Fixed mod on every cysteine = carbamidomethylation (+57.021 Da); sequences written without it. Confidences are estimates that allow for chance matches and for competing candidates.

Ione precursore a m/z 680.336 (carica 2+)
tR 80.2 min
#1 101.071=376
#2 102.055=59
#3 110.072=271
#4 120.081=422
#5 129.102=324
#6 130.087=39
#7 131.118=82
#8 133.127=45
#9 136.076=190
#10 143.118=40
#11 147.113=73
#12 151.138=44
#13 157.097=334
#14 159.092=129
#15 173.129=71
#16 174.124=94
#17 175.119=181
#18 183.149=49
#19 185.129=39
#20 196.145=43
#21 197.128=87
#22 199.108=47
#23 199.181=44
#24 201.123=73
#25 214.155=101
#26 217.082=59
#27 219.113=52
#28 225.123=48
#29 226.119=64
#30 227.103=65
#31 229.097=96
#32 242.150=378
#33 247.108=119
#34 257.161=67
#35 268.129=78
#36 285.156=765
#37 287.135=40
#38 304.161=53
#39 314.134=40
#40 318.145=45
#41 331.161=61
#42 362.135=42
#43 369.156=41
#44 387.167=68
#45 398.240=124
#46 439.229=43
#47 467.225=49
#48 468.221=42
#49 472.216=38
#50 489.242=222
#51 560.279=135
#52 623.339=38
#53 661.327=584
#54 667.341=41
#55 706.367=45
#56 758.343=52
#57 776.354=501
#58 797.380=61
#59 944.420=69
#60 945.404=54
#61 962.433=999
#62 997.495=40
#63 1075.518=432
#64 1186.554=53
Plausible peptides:
#1 [+43.0058]-LQLWDTAGQER - 0.25
#2 [+43.0058]-LQIWDTAGQER - 0.25
#3 [+43.0058]-IQLWDTAGQER - 0.25
#4 [+43.0058]-IQIWDTAGQER - 0.15
Observed mass: 1358.657 Da
Peak labels, taking the likeliest candidate: 101.071 = imm Q; 102.055 = imm E; 129.102 = a1; 157.097 = b1; 159.092 = imm W; 175.119 = y1; 214.155 = internal QL-CO; 217.082 = internal DT; 242.150 = internal QL; 257.161 = a2; 268.129 = b2-NH3; 285.156 = b2; 287.135 = y2-NH3; 304.161 = y2; 398.240 = b3; 472.216 = y4-NH3; 489.242 = y4; 560.279 = y5; 661.327 = y6; 758.343 = y7-H2O; 776.354 = y7; 944.420 = y8-H2O; 945.404 = y8-NH3; 962.433 = y8; 1075.518 = y9; 1186.554 = y10-NH3

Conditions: Source organism: Homo sapiens. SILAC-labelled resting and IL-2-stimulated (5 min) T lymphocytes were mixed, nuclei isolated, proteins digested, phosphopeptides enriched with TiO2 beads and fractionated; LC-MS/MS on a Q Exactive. Experimental condition: material: T lymphocyte nuclei; silac mix: resting vs IL-2 stimulated 5 min. The proteins had been digested by trypsin. Fragmented by HCD.